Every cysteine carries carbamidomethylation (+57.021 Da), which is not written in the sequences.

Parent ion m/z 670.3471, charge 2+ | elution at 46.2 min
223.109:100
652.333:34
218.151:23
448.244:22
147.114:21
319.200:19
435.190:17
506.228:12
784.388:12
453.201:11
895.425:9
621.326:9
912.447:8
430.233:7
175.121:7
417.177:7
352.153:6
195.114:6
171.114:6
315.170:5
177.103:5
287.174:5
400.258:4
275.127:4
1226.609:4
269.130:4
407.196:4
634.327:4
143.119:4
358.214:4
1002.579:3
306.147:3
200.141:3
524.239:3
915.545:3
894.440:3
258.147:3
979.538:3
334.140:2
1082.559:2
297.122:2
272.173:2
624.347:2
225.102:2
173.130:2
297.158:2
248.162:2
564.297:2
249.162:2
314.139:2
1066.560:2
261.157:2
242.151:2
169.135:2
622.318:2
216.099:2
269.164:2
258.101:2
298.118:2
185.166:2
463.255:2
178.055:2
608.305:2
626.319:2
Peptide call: IGSGIQYGTNTTK
Estimated probability: 0.99
PTMs: none | Elemental formula: C57H94N16O21 | Calculated mass: 1338.6779 Da | Precursor error: +1.3 ppm | Organism: Bombyx mori
Fragment matches: 143.12 a2+; 147.11 y1+; 171.11 b2+; 248.16 y2+; 258.15 b3+; 287.17 a4+; 297.16 b4-H2O+; 315.17 b4+; 463.26 y4+; 564.30 y5+; 621.33 y6+; 784.39 y7+; 894.44 y8-H2O+; 895.43 y8-NH3+; 912.45 y8+; 1082.56 y10+; 1226.61 y12+

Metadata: Sample organism: Bombyx mori. Digested with trypsin. Data were collected with HCD fragmentation on Orbitrap Exploris 480.